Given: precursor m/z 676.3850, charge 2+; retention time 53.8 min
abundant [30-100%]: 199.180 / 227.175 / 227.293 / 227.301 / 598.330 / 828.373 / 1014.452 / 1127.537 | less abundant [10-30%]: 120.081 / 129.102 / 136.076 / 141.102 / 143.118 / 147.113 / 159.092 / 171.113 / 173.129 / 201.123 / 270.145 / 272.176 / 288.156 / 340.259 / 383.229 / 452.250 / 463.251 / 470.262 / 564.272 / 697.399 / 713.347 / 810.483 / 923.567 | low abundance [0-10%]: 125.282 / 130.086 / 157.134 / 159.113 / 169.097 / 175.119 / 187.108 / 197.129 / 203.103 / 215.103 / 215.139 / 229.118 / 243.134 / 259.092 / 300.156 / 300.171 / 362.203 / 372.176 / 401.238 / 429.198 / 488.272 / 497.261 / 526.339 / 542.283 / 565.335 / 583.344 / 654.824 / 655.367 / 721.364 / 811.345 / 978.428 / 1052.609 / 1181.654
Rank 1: GLEQ[+0.9840]LLVGGSHLK, probability 99%
Formula: C60H102N16O19; Error: +3.5 ppm; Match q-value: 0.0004; From protein: Collagen alpha-1(VI) chain (COL6A1, P12109); Location: 136-148; Species: Homo sapiens
Peak labels:
y1 147.113
y6 598.330
y7 697.399
y8 810.483
y9 923.567
y10 1052.609
y11 1181.654
b2 171.113
b3 300.156
b4 429.198
b5 542.283
b6 655.367
y1-H2O 129.102
y1-NH3 130.086
a2 143.118

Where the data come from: The sample comes from Homo sapiens. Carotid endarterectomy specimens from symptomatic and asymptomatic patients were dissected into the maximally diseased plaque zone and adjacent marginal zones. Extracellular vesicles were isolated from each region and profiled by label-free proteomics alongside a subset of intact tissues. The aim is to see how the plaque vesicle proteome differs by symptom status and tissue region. The digest was prepared with trypsin. Acquired on Orbitrap Exploris 480 with HCD.